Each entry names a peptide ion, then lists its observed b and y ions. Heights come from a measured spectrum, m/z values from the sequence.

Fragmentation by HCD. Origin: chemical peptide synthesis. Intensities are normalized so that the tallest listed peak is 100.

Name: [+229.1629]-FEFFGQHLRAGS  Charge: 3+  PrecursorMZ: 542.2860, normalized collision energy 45
-----
(106.050 3) <y(1)>
(163.071 2) <y(2)>
(320.680 9) <y(6)++>
(377.239 30) <b(1)>
(390.210 15) <y(4)>
(503.294 31) <y(5)>
(506.281 100) <b(2)>
(640.353 19) <y(6)>
(653.350 41) <b(3)>
(768.411 3) <y(7)>
(800.418 7) <b(4)>
(825.433 11) <y(8)>
(857.440 6) <b(5)>
(972.501 3) <y(9)>
(985.498 3) <b(6)>
-----

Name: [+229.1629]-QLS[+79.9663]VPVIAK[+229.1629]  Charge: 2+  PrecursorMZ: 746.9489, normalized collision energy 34
-----
(330.236 18) <y(4)++>
(358.229 55) <b(1)>
(376.276 53) <y(1)>
(378.763 2) <y(5)++>
(447.313 36) <y(2)>
(471.313 30) <b(2)>
(560.397 22) <y(3)>
(659.465 5) <y(4)>
(756.518 100) <y(5)>
(855.586 18) <y(6)>
(933.501 2) <b(6)>
(1022.585 4) <y(7)>
-----

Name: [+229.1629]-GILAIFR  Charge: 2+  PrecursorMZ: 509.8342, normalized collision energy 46
-----
(175.119 69) <y(1)>
(287.192 29) <b(1)>
(322.187 11) <y(2)>
(400.276 65) <b(2)>
(435.271 5) <y(3)>
(506.309 8) <y(4)>
(513.360 100) <b(3)>
(584.397 91) <b(4)>
(619.393 9) <y(5)>
(697.481 8) <b(5)>
(732.477 3) <y(6)>
-----